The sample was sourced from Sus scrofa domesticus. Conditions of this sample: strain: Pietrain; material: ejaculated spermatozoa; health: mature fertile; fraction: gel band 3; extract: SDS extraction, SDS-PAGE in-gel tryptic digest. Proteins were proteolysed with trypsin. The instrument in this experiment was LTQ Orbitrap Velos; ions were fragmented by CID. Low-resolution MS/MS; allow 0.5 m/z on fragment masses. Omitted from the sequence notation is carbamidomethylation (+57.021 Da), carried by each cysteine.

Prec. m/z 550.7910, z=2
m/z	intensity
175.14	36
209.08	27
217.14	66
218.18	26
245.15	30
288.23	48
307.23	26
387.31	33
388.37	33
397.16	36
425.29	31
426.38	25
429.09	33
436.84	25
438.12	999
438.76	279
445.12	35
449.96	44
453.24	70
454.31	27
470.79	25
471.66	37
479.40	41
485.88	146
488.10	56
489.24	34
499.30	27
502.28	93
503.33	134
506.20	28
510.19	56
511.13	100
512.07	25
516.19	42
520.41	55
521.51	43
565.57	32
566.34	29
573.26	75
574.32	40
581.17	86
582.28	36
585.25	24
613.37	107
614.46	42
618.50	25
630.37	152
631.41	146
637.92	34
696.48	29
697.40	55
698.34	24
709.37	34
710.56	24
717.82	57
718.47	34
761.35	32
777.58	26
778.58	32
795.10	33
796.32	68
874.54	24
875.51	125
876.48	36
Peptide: EPPFGADVLR, confident
Theoretical neutral mass: 1099.5662 Da
Precursor error: +1.1 ppm
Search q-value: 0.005
Protein match: Isoleucine--tRNA ligase, mitochondrial (IARS2, A0A0B8RZH4)
Taxon: Sus scrofa
Measured neutral mass: 1099.567 Da
Residues whose order the peaks leave open: E1-P2, P3-F4
Assigned peaks: 438.12: y8++, 630.37: y6, 613.37: y6-NH3, 502.28: y4, 581.17: b6-H2O, 573.26: y5, 453.24: b4-H2O, 510.19: b5-H2O, 288.23: y2, 614.46: y6-NH3 13C, 582.28: b6-H2O 13C, 175.14: y1, 387.31: y3, 209.08: b2-H2O, 454.31: b4-H2O 13C, 874.54: y8